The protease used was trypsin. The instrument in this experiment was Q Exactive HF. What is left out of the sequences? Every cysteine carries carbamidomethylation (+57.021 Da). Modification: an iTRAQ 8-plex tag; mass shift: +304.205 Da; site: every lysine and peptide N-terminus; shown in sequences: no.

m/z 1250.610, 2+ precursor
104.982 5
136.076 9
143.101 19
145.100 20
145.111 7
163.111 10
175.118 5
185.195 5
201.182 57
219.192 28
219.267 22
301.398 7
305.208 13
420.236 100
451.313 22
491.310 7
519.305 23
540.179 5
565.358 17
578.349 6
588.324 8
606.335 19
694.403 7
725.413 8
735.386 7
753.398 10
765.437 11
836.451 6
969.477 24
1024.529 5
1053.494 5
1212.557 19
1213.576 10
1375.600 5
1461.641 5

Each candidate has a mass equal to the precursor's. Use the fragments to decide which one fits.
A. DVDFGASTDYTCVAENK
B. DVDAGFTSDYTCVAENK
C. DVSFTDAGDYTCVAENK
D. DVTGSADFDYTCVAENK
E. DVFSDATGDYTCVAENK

Candidate C, DVSFTDAGDYTCVAENK.

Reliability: high, 99%
Fragment ions: 420.24 b1+, 969.48 b6+, 519.31 b2+, 451.31 y1+, 606.34 b3+, 1212.56 b9+, 565.36 y2+, 305.21 cleaved tag, 765.44 y4+, 753.40 b4+, 136.08 immonium Y, 588.32 b3-H2O+, 735.39 b4-H2O+, 491.31 a2+, 694.40 y3+, 578.35 a3+, 836.45 b5-H2O+, 1375.60 b10+, 1024.53 y6+